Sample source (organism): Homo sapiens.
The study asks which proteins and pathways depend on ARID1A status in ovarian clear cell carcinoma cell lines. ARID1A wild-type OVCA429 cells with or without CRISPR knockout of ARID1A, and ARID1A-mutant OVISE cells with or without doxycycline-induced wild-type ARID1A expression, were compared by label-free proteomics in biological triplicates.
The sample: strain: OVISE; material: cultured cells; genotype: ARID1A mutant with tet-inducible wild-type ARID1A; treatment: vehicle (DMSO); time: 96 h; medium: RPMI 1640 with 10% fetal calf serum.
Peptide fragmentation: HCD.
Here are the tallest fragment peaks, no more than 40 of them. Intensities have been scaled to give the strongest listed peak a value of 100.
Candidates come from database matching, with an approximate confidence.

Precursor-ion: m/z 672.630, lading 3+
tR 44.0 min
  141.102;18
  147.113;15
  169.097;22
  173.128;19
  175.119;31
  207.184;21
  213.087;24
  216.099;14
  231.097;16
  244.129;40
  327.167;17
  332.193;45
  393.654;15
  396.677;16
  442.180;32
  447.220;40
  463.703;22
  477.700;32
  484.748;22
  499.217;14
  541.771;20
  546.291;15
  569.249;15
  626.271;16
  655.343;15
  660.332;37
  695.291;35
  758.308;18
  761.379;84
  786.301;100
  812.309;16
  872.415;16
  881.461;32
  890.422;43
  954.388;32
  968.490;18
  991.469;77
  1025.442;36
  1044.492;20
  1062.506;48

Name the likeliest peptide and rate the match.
{"SLC[Carbamidomethyl]HAGC[Carbamidomethyl]PAATETNVDGQK": "99%"}

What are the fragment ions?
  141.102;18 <internal PA-CO>
  147.113;15 <y1>
  169.097;22 <internal PA>
  173.128;19 <a2>
  175.119;31 <?>
  207.184;21 <?>
  213.087;24 <internal TE-H2O>
  216.099;14 <internal TN>
  231.097;16 <internal TE>
  244.129;40 <internal AAT>
  327.167;17 <?>
  332.193;45 <y3>
  393.654;15 <b7²⁺>
  396.677;16 <?>
  442.180;32 <b8²⁺>
  447.220;40 <y4>
  463.703;22 <?>
  477.700;32 <b9²⁺>
  484.748;22 <?>
  499.217;14 <?>
  541.771;20 <?>
  546.291;15 <y5>
  569.249;15 <b5>
  626.271;16 <b6>
  655.343;15 <?>
  660.332;37 <y6>
  695.291;35 <?>
  758.308;18 <a7>
  761.379;84 <y7>
  786.301;100 <b7>
  812.309;16 <?>
  872.415;16 <y8-H2O>
  881.461;32 <?>
  890.422;43 <y8>
  954.388;32 <b9>
  968.490;18 <?>
  991.469;77 <y9>
  1025.442;36 <?>
  1044.492;20 <y10-H2O>
  1062.506;48 <y10>

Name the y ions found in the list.
y1, y3, y4, y5, y6, y7, y8, y9 and y10.

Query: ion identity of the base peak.
m/z 786.301 is identified as b7, representing the first 7 residues (SLCHAGC), charge 1+.